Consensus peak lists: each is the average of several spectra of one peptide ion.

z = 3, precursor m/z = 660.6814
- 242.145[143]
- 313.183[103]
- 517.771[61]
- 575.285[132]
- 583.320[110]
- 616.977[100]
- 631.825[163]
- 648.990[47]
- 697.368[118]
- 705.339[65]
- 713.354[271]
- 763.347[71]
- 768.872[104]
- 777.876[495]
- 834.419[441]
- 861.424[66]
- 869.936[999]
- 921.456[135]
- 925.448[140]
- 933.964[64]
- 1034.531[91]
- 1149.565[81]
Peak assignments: y15++ at 869.936, y13++ at 777.876, y7 at 834.419, y12++ at 713.354, y11++ at 631.825, b2 at 242.145, y16-NH3++ at 925.448, y8 at 921.456, y10++ at 575.285, y6 at 697.368, y5 at 583.320, y13-H2O++ at 768.872, b3 at 313.183, y9 at 1034.531, y10 at 1149.565, y15-NH3++ at 861.424, y16++ at 933.964, y9++ at 517.771
Likeliest peptide: LQALEYIDLSHNHLTGR - 0.99
Elemental formula: C87H138N26O27

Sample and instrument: Sample: Zea mays. Precursors were fragmented using CID.